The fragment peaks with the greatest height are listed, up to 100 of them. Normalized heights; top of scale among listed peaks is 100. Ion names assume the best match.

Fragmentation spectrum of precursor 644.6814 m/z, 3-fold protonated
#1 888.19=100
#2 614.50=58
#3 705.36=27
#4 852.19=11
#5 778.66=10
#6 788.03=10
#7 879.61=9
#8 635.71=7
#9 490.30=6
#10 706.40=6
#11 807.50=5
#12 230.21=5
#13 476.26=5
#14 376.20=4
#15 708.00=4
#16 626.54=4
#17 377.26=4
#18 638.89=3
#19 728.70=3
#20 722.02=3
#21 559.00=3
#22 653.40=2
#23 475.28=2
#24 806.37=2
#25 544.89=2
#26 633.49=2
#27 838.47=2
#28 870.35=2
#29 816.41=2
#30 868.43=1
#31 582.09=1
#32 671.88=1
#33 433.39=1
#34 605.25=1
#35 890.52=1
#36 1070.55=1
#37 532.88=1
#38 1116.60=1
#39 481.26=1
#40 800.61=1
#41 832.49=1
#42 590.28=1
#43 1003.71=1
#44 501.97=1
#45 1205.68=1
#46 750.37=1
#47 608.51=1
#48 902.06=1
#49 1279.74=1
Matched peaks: no assignments
Hits: unknown

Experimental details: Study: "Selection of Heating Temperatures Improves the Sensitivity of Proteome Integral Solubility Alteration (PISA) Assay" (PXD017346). The sample was taken from Homo sapiens. Experimental condition: material: cell line lysate. Protease: trypsin. Which instrument and fragmentation? Orbitrap Fusion and CID. Expect fragment mass errors of up to 0.5 m/z.